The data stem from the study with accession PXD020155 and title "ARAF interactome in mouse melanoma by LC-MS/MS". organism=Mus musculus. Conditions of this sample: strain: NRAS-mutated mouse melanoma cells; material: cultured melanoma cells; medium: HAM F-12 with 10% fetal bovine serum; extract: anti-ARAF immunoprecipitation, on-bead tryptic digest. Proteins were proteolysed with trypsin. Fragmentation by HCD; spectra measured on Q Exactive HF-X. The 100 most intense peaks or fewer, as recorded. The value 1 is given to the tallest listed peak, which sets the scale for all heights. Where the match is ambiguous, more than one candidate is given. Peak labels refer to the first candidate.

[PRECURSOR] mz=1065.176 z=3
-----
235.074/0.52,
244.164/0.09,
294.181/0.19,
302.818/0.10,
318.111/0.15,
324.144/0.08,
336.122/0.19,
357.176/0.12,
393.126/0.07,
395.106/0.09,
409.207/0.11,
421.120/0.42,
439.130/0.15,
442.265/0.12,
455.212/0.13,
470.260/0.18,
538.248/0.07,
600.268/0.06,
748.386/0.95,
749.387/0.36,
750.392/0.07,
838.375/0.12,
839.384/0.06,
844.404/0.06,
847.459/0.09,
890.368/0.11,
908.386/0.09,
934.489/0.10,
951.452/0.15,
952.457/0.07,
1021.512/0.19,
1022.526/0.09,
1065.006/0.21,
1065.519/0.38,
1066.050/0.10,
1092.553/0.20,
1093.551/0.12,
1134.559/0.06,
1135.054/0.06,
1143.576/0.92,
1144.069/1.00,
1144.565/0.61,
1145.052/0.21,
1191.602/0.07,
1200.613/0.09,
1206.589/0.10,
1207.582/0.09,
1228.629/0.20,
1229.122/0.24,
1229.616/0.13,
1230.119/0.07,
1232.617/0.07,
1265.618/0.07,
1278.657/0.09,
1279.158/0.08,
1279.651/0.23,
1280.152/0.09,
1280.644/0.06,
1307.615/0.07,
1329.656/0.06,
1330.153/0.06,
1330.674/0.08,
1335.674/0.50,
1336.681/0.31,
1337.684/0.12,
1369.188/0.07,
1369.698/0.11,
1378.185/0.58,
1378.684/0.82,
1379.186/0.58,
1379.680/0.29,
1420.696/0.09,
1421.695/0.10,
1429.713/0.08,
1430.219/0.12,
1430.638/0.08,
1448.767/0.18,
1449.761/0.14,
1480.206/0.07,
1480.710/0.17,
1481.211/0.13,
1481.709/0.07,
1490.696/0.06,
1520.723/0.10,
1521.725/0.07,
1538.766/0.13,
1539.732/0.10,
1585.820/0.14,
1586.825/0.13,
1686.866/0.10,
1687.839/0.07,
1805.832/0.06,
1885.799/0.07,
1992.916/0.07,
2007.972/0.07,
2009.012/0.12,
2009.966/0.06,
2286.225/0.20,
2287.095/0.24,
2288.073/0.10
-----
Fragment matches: b2+ at 235.074, y2+ at 294.181, b3-H2O+ at 318.111, b3+ at 336.122, int PTTG at 357.176, y3+ at 409.207, b4-H2O+ at 421.120, b4+ at 439.130, int PLED at 455.212, int PTTGI at 470.260, y4+ at 538.248, int PEEML at 600.268, y6+ at 748.386, y6+ isotope at 749.387, y6+ 2nd isotope at 750.392, y7+ at 847.459, b9-H2O+ at 890.368, b9+ at 908.386, y8+ at 934.489, y9+ at 1021.512, y10+ at 1092.553, y10+ isotope at 1093.551, y21-H2O++ at 1134.559, y21-H2O++ isotope at 1135.054, y21++ at 1143.576, y21++ isotope at 1144.069, y21++ 2nd isotope at 1144.565, y23++ at 1228.629, y23++ isotope at 1229.122, y23++ 2nd isotope at 1229.616, y23++ 3rd isotope at 1230.119, y12+ at 1278.657, y25++ at 1329.656, y25++ isotope at 1330.153, y13+ at 1335.674, y13+ isotope at 1336.681, y13+ 2nd isotope at 1337.684, y26-H2O++ at 1369.188, y26-H2O++ isotope at 1369.698, y26++ at 1378.185, y26++ isotope at 1378.684, y26++ 2nd isotope at 1379.186, y26++ 3rd isotope at 1379.680, y27-H2O++ at 1420.696, y27++ at 1429.713, y27++ isotope at 1430.219, y14+ at 1448.767, y14+ isotope at 1449.761, y28++ at 1480.206, y28++ isotope at 1480.710, y28++ 2nd isotope at 1481.211, y28++ 3rd isotope at 1481.709, y15+ at 1585.820, y15+ isotope at 1586.825, y16+ at 1686.866
Match: SM(ox)TCPTTGIPEEMLTHIGSVASSVPLEDFK 99%
Theoretical neutral mass: 3192.5029 Da
Share of listed intensity explained: 73%
Bond coverage: 19 of 29
Protein: 2-oxoglutarate dehydrogenase-like, mitochondrial (Ogdhl, E9Q7L0)
Position in protein: 607-636
Observed mass: 3192.506 Da